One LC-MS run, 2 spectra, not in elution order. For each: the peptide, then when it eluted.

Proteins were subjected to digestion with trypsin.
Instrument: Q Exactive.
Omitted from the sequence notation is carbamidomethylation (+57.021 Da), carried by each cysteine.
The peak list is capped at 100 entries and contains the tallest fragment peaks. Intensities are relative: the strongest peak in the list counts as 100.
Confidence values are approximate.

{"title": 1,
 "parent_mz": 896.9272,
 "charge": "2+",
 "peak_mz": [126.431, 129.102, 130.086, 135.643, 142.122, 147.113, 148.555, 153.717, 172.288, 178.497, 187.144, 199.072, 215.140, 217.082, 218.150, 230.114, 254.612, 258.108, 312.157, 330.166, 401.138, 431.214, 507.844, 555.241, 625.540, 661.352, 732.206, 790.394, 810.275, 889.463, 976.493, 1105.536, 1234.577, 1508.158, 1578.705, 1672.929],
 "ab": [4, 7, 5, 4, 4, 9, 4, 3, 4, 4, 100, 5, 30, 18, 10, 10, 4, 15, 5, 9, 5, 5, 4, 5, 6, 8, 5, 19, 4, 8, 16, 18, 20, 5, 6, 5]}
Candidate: TIN[Deamidated]TQEESVEENTVAK
ID confidence: firm, 99%
Other possibilities: none in contention
Fragment matches:
- 129.10: y1-H2O
- 130.09: y1-NH3
- 147.11: y1
- 187.14: a2
- 199.07: int(N[Deamidated]T-H2O)
- 215.14: b2
- 217.08: int(N[Deamidated]T)
- 218.15: y2
- 230.11: int(TQ)
- 258.11: int(QE)
- 312.16: b3-H2O
- 330.17: b3
- 431.21: b4
- 661.35: y6
- 790.39: y7
- 889.46: y8
- 976.49: y9
- 1105.54: y10
- 1234.58: y11
- 1578.71: y14
Elution time: 45.3 minutes

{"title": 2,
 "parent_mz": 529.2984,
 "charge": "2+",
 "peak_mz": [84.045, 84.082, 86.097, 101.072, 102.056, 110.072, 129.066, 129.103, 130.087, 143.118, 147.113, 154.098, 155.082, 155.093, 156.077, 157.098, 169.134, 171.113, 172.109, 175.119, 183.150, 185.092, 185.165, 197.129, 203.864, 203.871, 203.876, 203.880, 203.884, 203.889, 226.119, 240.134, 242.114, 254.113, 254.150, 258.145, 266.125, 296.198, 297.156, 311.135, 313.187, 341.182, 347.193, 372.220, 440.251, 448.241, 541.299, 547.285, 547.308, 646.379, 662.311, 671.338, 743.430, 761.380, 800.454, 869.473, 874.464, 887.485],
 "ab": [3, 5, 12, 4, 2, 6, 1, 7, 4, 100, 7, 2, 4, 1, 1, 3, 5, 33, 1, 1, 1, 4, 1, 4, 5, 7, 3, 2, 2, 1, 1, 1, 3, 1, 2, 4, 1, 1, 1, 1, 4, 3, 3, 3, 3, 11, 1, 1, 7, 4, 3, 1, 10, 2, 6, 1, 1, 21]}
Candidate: AVSGPVVTAEK
ID confidence: firm, 99%
Other possibilities: none in contention
Fragment matches:
- 84.05: imm(E-H2O)
- 84.08: imm(K-NH3)
- 102.06: imm(E)
- 129.10: y1-H2O
- 130.09: y1-NH3
- 143.12: a2
- 147.11: y1
- 155.08: int(GP)
- 169.13: int(PV-CO)
- 171.11: b2
- 197.13: int(PV)
- 240.13: b3-H2O
- 242.11: int(SGP)
- 254.15: int(GPV)
- 258.15: b3
- 296.20: int(PVV)
- 297.16: b4-H2O
- 341.18: int(VSGP)
- 347.19: y3
- 372.22: y7 2+
- 448.24: y4
- 547.31: y5
- 646.38: y6
- 743.43: y7
- 800.45: y8
- 869.47: y9-H2O
- 887.49: y9
Elution time: 34.2 minutes